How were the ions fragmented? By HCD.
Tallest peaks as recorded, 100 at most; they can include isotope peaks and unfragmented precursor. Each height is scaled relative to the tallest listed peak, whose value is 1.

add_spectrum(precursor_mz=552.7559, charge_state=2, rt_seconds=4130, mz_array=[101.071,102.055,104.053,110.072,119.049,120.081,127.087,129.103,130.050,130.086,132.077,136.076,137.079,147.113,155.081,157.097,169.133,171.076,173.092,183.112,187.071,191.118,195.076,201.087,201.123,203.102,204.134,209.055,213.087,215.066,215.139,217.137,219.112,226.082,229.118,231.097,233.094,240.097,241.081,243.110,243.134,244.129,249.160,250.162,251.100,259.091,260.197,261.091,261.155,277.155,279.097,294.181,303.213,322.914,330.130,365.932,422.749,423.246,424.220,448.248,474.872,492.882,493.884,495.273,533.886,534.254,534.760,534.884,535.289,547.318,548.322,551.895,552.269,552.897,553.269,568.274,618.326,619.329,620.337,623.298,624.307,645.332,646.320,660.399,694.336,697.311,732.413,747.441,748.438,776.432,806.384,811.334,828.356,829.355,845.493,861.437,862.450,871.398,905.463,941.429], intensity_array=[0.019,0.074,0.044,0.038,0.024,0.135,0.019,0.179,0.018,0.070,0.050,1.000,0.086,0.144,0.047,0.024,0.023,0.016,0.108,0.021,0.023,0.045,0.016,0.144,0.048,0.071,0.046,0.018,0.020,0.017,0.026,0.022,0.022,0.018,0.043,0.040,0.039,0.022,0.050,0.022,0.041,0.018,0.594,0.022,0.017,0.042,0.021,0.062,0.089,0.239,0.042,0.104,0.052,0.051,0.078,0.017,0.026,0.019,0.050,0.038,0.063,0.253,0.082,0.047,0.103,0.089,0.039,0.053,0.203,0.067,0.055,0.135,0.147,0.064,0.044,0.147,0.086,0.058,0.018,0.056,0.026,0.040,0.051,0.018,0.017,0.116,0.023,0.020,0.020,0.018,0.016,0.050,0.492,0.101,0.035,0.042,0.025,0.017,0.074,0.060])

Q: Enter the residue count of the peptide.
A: Number of residues: 9.

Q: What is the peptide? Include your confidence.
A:
  YLMEGSYNK [very high, 99%]

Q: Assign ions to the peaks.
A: imm(E) (102.06); imm(M) (104.05); y1-18 (129.10); y1-17 (130.09); imm(Y) (136.08); imm(Y) iso1 (137.08); y1 (147.11); int. EG (187.07); int. ME-28 (233.09); y2-17 (244.13); a2 (249.16); a2 iso1 (250.16); int. ME (261.09); y2 (261.16); b2 (277.16); y3 (424.22); y5 (568.27); y6 (697.31); y7-17 (811.33); y7 (828.36); y7 iso1 (829.36)